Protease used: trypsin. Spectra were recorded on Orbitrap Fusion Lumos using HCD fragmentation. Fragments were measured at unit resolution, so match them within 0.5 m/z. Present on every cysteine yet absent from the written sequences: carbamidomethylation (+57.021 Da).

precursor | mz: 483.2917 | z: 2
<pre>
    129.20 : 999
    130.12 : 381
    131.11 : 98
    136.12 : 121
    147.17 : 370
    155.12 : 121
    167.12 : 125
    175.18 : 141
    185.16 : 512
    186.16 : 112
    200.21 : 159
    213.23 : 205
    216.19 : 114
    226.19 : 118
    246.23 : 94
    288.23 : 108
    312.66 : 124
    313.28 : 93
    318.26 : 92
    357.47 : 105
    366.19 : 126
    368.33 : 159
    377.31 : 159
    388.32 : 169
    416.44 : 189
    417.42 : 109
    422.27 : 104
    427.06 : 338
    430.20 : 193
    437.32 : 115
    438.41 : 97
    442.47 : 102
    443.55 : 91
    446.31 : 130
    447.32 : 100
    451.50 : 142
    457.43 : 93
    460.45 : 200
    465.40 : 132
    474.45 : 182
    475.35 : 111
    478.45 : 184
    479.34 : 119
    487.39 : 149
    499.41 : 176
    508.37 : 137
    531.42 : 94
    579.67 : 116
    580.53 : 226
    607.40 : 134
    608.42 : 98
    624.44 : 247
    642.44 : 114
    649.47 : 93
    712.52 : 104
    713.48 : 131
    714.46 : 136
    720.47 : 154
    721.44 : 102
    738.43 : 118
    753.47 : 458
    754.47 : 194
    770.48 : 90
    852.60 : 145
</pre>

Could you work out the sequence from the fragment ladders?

The precursor, m/z 483.2917 with charge state 2+, has neutral mass 964.569 Da.

The y series goes from the C-terminus, and its starting value is water plus a proton (19.018):
y1 147.17: +128.15 = K/Q
y2 246.23: +99.06 = V
y4 388.32: +142.09 = perhaps A + A
y5 487.39: +99.07 = V
y6 624.44: +137.05 = H
y7 753.47: +129.03 = E
y8 852.60: +99.13 = V
From: last y ion; to: whole peptide (MH+); difference: 112.98 = L/I

b series, N-terminal residue first, counted from a proton (1.007):
b2 213.23: +212.22 = perhaps D + P, or L/I + V (order unknown)
b(n) 649.47: +436.24 = a gap (residues unknown)
b(n) 720.47: +71.00 = A
Remainder from the last b ion to MH+ minus water: 227.10 = perhaps A + R, or K/Q + V, or L/I + N (order unknown)

The complement of y 388.32 lies 71.21 from b 649.47: A

Peptide: IVEHVAAVK | calculated mass: 964.571 Da. Telling L from I or K from Q takes more than these masses.

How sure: 0.99
Ions assigned:
- y1, 147.17
- y2, 246.23
- y4, 388.32
- y5, 487.39
- y6, 624.44
- y7, 753.47
- y7^2, 377.31
- y8, 852.60
- y8^2, 427.06
- b2, 213.23
- b6, 649.47
- b7, 720.47
- y1-18, 129.20
- y6-17, 607.40
- a2, 185.16
- precursor-18^2, 474.45
- y7 M+1, 754.47